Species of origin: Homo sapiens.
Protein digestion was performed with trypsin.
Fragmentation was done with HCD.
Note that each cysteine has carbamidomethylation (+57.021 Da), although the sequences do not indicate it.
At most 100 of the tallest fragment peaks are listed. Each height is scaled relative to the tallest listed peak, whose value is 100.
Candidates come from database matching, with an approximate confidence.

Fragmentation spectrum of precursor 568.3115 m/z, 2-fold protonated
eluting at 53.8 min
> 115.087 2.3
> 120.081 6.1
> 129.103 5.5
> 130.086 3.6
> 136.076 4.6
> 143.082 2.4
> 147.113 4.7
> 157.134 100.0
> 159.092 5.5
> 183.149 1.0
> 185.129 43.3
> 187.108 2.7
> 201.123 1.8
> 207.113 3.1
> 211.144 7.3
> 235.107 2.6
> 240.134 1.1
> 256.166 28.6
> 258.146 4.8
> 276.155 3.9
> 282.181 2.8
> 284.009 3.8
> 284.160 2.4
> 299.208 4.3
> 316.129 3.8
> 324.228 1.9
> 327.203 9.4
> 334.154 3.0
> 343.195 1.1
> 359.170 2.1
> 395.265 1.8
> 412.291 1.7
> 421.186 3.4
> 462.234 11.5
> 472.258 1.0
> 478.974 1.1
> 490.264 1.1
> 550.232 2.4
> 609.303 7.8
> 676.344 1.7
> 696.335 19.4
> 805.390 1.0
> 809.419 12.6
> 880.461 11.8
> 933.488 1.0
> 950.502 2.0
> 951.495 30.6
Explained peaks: 147.11 is y1 +K, 276.16 is y2 +Q(deam), 462.23 is y3 +W, 609.30 is y4 +F, 696.34 is y5 +S, 809.42 is y6 +L, 880.46 is y7 +A, 951.50 is y8 +A, 185.13 is b2 +AI, 256.17 is b3 +A, 327.20 is b4 +A, 129.10 is y1-H2O, 130.09 is y1-NH3, 258.15 is y2-H2O, 933.49 is y8-H2O, 157.13 is a2, 299.21 is a4, 115.09 is internal AA-CO, 143.08 is internal AA, 201.12 is internal LS, 207.11 is internal SF-CO, 235.11 is internal SF, 316.13 is internal WQ(deam), 334.15 is internal FW, 343.20 is internal AALS, 421.19 is internal SFW, 550.23 is internal SFWQ(deam), 120.08 is imm(F), 159.09 is imm(W)
Likeliest peptide: AIAALSFWQ(deam)K (confident, 99%)
Mass error: +1.0 ppm
Share of listed intensity explained: 89%
Species: Homo sapiens
Measured neutral mass: 1134.608 Da